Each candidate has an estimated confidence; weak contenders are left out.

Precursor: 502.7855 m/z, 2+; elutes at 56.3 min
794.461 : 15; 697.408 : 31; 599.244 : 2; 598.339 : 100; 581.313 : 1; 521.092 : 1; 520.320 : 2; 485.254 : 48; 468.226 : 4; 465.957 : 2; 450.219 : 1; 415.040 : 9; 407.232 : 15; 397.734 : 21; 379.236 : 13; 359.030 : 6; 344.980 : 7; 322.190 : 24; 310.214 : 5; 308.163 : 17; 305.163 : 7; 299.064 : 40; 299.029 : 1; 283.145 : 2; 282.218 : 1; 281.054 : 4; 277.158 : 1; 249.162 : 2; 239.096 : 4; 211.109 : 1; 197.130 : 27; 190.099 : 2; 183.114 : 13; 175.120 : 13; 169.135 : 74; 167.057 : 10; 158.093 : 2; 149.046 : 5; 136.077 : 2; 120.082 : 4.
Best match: (pyro)-QVPVLYFR
Confidence in the match: 0.99
PTMs: cyclisation to pyroglutamate on the N-terminus
Chemical formula: C50H73N11O11
Precursor mass error: +7.3 ppm
Intensity explained: 82%
Backbone bonds with an ion: 6 of 7
From protein: Ubiquitin-like-conjugating enzyme ATG10 (ATG10, Q9H0Y0)
Position in protein: 107-114
Assigned peaks:
794.461 : 15 (y6); 697.408 : 31 (y5); 599.244 : 2 (?); 598.339 : 100 (y4); 581.313 : 1 (y4-NH3); 521.092 : 1 (?); 520.320 : 2 (b5); 485.254 : 48 (y3); 468.226 : 4 (y3-NH3); 465.957 : 2 (?); 450.219 : 1 (?); 415.040 : 9 (?); 407.232 : 15 (b4); 397.734 : 21 (y6++); 379.236 : 13 (a4); 359.030 : 6 (?); 344.980 : 7 (?); 322.190 : 24 (y2); 310.214 : 5 (internal PVL); 308.163 : 17 (b3); 305.163 : 7 (y2-NH3); 299.064 : 40 (?); 299.029 : 1 (?); 283.145 : 2 (?); 282.218 : 1 (?); 281.054 : 4 (?); 277.158 : 1 (internal LY); 249.162 : 2 (internal LY-CO); 239.096 : 4 (?); 211.109 : 1 (b2); 197.130 : 27 (internal VP); 190.099 : 2 (?); 183.114 : 13 (a2); 175.120 : 13 (y1); 169.135 : 74 (internal VP-CO); 167.057 : 10 (?); 158.093 : 2 (y1-NH3); 149.046 : 5 (?); 136.077 : 2 (immonium Y); 120.082 : 4 (immonium F).

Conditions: Origin (species): Homo sapiens. Fragmentation by HCD.